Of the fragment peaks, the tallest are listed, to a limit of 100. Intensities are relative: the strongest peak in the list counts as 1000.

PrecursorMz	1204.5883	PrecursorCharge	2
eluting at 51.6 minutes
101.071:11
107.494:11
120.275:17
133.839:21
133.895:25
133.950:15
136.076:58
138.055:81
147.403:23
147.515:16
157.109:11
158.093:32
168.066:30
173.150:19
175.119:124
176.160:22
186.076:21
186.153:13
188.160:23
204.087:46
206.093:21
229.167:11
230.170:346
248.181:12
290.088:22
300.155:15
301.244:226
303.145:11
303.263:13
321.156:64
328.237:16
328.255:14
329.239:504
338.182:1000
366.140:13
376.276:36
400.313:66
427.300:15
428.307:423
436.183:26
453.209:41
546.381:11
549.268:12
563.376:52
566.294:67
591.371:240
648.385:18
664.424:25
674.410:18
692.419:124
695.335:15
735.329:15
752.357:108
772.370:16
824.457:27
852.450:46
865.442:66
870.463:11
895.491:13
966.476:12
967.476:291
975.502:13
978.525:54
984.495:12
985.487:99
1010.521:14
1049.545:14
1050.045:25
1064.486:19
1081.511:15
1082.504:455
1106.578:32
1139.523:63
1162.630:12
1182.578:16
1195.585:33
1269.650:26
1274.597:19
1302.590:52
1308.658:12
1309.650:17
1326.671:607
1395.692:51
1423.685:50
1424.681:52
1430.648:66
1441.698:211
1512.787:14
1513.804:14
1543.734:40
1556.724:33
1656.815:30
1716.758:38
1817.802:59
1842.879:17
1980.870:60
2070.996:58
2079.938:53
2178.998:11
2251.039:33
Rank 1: [TMT6plex]-VVYTC[Carbamidomethyl]DDGYQLLGEIDYR (0.99)
Modified residues: a TMT 6/10/11-plex tag on the N-terminus and carbamidomethylation on C5
Formula: C104[13C]4H163N24[15N]O35S
Intensity explained: 86%
From protein: Complement factor H (Cfh, P06909)
Location: 110-127
Neutral mass: 2407.162 Da
Residues whose order the peaks leave open: none
Fragment annotation: [(338.182, "y2"), (1326.671, "y11"), (329.239, "b1"), (1082.504, "b7"), (428.307, "b2"), (230.170, "whole tag"), (967.476, "b6"), (591.371, "b3"), (301.244, "a1"), (1441.698, "y12"), (175.119, "y1"), (692.419, "b4"), (752.357, "y6"), (566.294, "y4"), (400.313, "a2"), (865.442, "y7"), (1430.648, "b10"), (321.156, "y2-17"), (1139.523, "b8"), (1980.870, "y16"), (1817.802, "y15"), (136.076, "imm(Y)"), (2070.996, "b16"), (978.525, "y8"), (2079.938, "y17"), (1302.590, "b9"), (563.376, "a3"), (1424.681, "y12-17"), (1423.685, "y12-18"), (852.450, "b5"), (453.209, "y3"), (1543.734, "b11"), (1716.758, "y14"), (1556.724, "y13"), (1195.585, "p-18^2+"), (1106.578, "y9"), (158.093, "y1-17"), (1656.815, "b12"), (824.457, "a5"), (1269.650, "y10"), (436.183, "y3-17"), (664.424, "a4"), (1274.597, "a9"), (1064.486, "b7-18"), (674.410, "b4-18"), (1842.879, "b14"), (1309.650, "y11-17"), (300.155, "int LGE"), (735.329, "y6-17"), (695.335, "y5"), (1308.658, "y11-18"), (549.268, "y4-17"), (157.109, "y1-18"), (101.071, "imm(Q)")]

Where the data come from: The sample was prepared from Mus musculus. The sample: strain: NOD; fraction: HiRIEF fraction 01. Protease for the digest: trypsin. Precursors were fragmented using HCD; instrument: Q Exactive HF.